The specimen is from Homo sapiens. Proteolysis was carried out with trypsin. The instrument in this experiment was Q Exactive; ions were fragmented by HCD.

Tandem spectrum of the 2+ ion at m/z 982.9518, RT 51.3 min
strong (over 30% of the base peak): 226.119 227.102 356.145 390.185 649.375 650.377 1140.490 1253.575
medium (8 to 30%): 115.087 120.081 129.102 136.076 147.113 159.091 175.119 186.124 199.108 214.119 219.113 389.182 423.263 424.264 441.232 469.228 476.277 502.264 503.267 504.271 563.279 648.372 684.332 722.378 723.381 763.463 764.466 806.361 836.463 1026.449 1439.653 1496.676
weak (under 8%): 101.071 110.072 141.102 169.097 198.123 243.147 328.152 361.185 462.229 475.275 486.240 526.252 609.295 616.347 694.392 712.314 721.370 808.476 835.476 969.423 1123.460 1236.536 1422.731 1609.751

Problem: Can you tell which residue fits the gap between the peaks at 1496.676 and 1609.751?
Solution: The residue matching the gap of 113.075 is leucine or isoleucine (L/I), residue mass 113.084.

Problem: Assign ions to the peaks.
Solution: 356.145 [b3]; 1140.490 [y10]; 227.102 [b2]; 1253.575 [y11]; 1496.676 [y13]; 1026.449 [y9]; 199.108 [a2]; 469.228 [b4]; 1439.653 [y12]; 159.091 [immonium W]; 806.361 [y7]; 441.232 [a4]; 175.119 [y1]; 136.076 [immonium Y]; 563.279 [y5]; 361.185 [y3]; 969.423 [y8]; 1609.751 [y14]; 1123.460 [y10-NH3]; 462.229 [y4]; 1236.536 [y11-NH3]; 526.252 [b5]; 328.152 [a3]

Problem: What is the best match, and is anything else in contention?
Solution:
* PEEIGWLNGYNETTGER	0.99

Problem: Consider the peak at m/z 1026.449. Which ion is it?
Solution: It is y9 at m/z 1026.449: the last 9 residues (GYNETTGER), charge 1+.

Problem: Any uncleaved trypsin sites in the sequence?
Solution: Missed sites: 0.

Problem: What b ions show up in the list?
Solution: b2, b3, b4 and b5.